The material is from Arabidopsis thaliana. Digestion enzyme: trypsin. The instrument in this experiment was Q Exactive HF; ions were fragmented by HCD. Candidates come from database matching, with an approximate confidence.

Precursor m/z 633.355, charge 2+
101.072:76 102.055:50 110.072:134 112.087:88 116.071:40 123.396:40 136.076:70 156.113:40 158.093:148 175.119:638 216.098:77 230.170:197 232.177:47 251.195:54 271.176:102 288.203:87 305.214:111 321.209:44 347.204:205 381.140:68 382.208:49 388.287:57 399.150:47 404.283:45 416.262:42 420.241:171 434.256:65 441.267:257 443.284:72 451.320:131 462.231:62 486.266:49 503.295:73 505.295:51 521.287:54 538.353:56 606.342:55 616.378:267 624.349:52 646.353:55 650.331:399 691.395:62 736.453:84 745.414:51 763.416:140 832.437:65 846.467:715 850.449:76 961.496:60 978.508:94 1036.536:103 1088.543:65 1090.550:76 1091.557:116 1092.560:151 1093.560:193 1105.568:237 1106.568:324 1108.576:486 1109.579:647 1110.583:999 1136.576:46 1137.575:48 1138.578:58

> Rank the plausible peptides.
- (+304.21)-DTEISQLR (0.99)

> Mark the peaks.
- 846.467: y7
- 175.119: y1
- 650.331: b3
- 616.378: y5
- 420.241: b1
- 158.093: y1-NH3
- 763.416: b4
- 305.214: tag ion
- 271.176: y2-NH3
- 978.508: b6
- 112.087: imm R-NH3
- 288.203: y2
- 850.449: b5
- 101.072: imm Q
- 503.295: y4
- 832.437: b5-H2O
- 521.287: b2
- 624.349: precursor-H2O++
- 745.414: y6
- 102.055: imm E
- 486.266: y4-NH3
- 416.262: y3

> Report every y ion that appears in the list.
y1, y2, y3, y4, y5, y6 and y7.

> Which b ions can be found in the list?
b1, b2, b3, b4, b5 and b6.

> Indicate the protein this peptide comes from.
E3 ubiquitin-protein ligase UPL1 (UPL1, Q8GY23), residues 1837 to 1844 (not unique: other genes encoding it, 9).